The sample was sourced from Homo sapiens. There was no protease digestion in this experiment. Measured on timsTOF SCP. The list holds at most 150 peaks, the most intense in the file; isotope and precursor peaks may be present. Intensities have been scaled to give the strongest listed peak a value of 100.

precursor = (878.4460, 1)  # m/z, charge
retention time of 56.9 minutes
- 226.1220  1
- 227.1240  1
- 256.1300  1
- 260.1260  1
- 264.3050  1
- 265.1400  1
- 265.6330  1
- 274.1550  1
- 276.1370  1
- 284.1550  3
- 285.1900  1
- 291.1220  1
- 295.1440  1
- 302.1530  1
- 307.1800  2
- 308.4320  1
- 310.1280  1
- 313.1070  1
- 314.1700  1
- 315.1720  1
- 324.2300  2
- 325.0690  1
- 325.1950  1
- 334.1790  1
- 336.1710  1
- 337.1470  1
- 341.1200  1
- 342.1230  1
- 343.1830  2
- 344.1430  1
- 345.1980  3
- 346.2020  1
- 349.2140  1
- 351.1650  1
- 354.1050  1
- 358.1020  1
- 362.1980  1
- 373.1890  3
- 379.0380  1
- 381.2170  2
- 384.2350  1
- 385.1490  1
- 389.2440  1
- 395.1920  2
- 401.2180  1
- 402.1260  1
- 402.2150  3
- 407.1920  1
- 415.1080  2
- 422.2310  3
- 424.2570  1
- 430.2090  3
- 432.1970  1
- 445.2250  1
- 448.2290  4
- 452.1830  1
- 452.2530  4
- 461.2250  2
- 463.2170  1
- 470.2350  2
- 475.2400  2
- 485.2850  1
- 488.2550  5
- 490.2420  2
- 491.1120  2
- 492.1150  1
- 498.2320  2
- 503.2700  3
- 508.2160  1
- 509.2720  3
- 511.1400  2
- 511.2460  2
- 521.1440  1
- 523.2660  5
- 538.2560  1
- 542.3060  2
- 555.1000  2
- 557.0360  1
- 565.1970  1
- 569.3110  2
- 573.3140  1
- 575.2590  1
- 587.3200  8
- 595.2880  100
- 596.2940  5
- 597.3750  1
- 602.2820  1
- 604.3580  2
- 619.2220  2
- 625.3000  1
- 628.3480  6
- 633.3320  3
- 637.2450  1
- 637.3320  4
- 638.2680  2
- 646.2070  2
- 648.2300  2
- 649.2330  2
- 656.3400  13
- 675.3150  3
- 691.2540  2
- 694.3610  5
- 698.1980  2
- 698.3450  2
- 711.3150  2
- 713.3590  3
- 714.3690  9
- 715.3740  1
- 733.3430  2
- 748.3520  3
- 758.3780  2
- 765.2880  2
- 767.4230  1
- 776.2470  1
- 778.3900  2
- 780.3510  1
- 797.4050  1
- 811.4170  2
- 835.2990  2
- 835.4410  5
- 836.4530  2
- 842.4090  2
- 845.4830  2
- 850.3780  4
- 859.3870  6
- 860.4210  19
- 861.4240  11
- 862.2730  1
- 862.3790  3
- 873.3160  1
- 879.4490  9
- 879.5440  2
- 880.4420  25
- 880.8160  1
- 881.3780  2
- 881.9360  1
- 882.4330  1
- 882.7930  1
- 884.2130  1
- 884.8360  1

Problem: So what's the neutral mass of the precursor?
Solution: 877.439 Da [(m/z − 1.00728) × 1].

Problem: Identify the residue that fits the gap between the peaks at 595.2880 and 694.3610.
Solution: The residue mass of valine (V) is 99.0684, which matches the gap of 99.0730.

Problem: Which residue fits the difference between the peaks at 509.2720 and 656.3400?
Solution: Gap of 147.0680 observed, consistent with residue mass 147.0684 for phenylalanine (F).

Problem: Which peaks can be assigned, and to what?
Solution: y6 595.2880 | parent-H2O 860.4210 | b7 656.3400 | parent-H2O 13C 861.4240 | a7 628.3480 | y6 13C 596.2940 | y7 694.3610 | b5 452.2530 | b3 284.1550 | internal PAGF 373.1890 | internal PAGFG 430.2090 | b8 713.3590 | b6 509.2720 | b4 381.2170 | y5 498.2320 | internal PVPAGF 569.3110 | a5 424.2570 | internal PAG 226.1220 | internal AGF 276.1370

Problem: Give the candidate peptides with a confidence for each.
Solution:
#1 SPVPAGFGF	high, 99%

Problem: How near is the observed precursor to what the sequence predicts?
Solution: Theory gives m/z 878.4407; the error is then +6.1 ppm.

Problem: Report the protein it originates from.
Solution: BRCA1-associated protein (BRAP, Q7Z569), residues 16 to 24.